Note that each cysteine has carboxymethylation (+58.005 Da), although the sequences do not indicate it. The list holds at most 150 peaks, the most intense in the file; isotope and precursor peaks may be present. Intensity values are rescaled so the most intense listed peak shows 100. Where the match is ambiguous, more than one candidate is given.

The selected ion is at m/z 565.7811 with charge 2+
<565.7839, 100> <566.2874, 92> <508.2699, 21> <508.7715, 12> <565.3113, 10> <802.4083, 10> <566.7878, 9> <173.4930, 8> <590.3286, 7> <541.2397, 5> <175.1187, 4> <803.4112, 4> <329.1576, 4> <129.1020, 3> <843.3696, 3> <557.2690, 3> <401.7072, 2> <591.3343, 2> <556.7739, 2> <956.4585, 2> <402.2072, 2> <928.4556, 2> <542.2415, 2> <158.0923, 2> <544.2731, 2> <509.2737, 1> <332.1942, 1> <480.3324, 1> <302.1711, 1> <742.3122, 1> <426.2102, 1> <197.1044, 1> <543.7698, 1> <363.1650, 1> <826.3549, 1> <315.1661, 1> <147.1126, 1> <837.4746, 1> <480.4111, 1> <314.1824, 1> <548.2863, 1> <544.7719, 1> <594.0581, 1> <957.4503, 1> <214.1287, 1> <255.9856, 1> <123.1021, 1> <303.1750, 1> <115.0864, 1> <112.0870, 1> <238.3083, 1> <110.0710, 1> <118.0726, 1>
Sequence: DGRPDSGGTLR
Est. probability: 0.99
Chemical formula: C44H75N17O18
Calculated monoisotopic mass: 1129.5476 Da
Precursor error: +0.0 ppm
Specificity: one end was not made by the enzyme
Order taken from the database: G2-R3, S6-G8
Peak identities: {"175.12": "y1+ +R", "590.33": "y6+", "802.41": "y8+ +PD", "401.71": "y8++", "508.27": "y10++ +GR", "329.16": "b3+ +DGR", "426.21": "b4+ +P", "541.24": "b5+ +D", "742.31": "b8+ +SGG", "843.37": "b9+ +T", "956.46": "b10+ +L", "158.09": "y1-NH3+", "928.46": "a10+", "556.77": "precursor-H2O++", "557.27": "precursor-NH3++", "565.78": "precursor++", "214.13": "internal GR", "112.09": "imm. R-NH3", "402.21": "y8++ isotope", "508.77": "y10++ isotope", "509.27": "y10++ 2nd isotope", "542.24": "b5+ isotope", "566.29": "precursor++ isotope", "566.79": "precursor++ 2nd isotope", "591.33": "y6+ isotope", "803.41": "y8+ isotope"}

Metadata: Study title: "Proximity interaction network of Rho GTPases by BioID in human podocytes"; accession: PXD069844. Sample: Homo sapiens. The protease used was trypsin. The instrument was Orbitrap Fusion.